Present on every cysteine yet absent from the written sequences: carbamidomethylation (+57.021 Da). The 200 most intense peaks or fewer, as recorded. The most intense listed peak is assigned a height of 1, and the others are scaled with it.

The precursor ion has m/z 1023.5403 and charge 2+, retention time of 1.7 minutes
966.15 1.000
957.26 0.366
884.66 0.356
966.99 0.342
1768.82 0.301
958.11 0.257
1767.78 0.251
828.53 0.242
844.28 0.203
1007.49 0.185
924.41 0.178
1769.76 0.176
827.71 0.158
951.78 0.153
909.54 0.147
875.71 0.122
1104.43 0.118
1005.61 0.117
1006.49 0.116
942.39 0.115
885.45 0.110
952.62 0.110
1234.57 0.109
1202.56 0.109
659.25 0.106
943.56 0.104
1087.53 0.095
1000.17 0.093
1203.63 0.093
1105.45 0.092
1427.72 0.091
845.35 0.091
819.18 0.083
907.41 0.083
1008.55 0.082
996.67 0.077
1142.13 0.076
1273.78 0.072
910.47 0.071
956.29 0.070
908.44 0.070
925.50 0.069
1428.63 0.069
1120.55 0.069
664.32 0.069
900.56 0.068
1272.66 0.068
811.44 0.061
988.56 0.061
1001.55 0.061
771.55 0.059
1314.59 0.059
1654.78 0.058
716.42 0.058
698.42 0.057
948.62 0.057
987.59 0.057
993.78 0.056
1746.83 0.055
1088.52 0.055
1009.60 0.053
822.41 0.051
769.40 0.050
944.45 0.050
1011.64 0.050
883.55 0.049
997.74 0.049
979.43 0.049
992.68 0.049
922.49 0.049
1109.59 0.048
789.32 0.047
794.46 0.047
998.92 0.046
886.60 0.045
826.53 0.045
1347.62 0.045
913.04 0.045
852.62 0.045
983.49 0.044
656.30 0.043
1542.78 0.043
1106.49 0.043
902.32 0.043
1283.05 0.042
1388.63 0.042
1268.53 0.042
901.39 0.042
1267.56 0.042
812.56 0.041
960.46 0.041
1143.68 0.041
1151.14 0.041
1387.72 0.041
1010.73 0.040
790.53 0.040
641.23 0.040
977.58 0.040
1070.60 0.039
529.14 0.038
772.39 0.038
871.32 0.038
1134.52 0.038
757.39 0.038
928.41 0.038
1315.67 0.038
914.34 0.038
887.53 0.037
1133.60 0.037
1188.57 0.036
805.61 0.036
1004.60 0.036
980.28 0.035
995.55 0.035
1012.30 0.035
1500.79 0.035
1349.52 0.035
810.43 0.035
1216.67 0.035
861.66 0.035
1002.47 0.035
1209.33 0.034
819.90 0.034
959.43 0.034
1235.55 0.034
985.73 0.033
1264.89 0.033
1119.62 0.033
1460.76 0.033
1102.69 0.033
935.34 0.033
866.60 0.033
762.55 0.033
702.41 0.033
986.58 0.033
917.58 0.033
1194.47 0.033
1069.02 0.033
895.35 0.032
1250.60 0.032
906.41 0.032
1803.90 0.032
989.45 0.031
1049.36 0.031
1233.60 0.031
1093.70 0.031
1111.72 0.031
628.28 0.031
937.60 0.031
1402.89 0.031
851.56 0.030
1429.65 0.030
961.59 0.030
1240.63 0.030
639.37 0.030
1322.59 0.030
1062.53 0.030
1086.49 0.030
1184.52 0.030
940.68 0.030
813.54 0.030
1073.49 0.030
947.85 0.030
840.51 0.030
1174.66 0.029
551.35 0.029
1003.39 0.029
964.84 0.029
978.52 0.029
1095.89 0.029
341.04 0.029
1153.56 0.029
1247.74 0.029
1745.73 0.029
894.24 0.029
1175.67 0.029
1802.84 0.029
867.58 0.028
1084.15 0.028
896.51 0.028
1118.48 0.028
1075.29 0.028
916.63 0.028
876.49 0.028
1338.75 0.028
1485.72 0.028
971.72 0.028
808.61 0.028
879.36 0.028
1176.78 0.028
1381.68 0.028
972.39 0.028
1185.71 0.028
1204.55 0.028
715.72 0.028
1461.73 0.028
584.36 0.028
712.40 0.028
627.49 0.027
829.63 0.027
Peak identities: 942.39 = y8 | 1202.56 = y10 +PY | 1387.72 = y12 +GK | 1500.79 = y13 +L | 659.25 = b6 | 844.28 = b8 +GK | 1104.43 = b10 +PY | 1314.59 = b12 +PL | 1427.72 = b13 +L | 1654.78 = b15 +NL | 1767.78 = b16 +I | 884.66 = b16++ | 966.15 = b17++ +Y | 641.23 = b6-H2O | 924.41 = y8-H2O or b9-NH3 | 1087.53 = y9-H2O or b10-NH3 | 1203.63 = y10 isotope | 1315.67 = b12 isotope | 1388.63 = y12 isotope | 1428.63 = b13 isotope | 1768.82 = b16 isotope
Proposed peptides: {"SEVDDLGKPYPLLNLIYP": "99%"}
Modifications: none
Precursor error: -3.0 ppm
Matched intensity: 26%
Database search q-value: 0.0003
Measured neutral mass: 2045.066 Da
Residues the ladder does not order: S1-D5, G7-K8, P9-Y10, P11-L12, N14-L15

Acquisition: Proteins were proteolysed with trypsin. Note that the instrument was LTQ Orbitrap Velos. The fragment scans are low resolution (about ±0.5 m/z).